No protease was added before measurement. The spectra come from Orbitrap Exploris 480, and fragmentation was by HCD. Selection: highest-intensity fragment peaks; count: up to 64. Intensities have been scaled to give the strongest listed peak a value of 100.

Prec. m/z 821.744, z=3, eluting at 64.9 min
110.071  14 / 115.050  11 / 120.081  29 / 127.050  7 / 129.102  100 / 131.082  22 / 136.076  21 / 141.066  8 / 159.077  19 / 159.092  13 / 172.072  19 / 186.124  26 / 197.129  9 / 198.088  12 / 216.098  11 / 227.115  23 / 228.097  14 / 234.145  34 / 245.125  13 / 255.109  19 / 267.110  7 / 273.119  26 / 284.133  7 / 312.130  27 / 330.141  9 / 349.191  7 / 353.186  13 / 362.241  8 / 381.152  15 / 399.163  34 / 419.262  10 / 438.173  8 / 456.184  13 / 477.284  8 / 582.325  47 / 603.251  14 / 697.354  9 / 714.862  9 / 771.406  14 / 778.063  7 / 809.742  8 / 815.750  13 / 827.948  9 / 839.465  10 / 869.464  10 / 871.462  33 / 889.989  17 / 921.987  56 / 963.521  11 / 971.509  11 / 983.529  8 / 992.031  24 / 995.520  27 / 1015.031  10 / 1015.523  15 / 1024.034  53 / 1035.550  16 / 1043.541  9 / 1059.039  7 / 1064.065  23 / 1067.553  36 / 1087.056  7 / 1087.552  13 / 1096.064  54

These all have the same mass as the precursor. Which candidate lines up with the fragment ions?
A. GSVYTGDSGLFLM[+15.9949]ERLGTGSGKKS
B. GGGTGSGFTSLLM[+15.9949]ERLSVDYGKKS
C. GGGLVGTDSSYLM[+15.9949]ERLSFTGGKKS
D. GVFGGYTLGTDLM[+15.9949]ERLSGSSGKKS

Answer: B

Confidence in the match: 99%
Matched peaks: y2 (234.145) | y3 (362.241) | y4 (419.262) | y5 (582.325) | y6 (697.354) | y12++ (714.862) | y13++ (771.406) | y14++ (827.948) | y15++ (871.462) | y16++ (921.987) | y17++ (995.520) | y18++ (1024.034) | y19++ (1067.553) | y20++ (1096.064) | b2 (115.050) | b3 (172.072) | b4 (273.119) | b5 (330.141) | y15-CH4SO++ (839.465) | y16-CH4SO++ (889.989) | y17-CH4SO++ (963.521) | y18-CH4SO++ (992.031) | y18-H2O++ (1015.031) | y18-NH3++ (1015.523) | y19-CH4SO++ (1035.550) | y19-NH3++ (1059.039) | y20-CH4SO++ (1064.065) | y20-H2O++ (1087.056) | y20-NH3++ (1087.552) | b4-H2O (255.109) | b5-H2O (312.130) | b6-H2O (399.163) | b7-H2O (456.184) | b8-H2O (603.251) | a4 (245.125) | precursor-H2O+++ (815.750) | internal GT-CO (131.082) | internal GT-H2O (141.066) | internal GT (159.077) | internal GK (186.124) | internal GGT-H2O (198.088) | internal GGT (216.098) | internal YGKK (477.284) | immonium F (120.081) | immonium Y (136.076)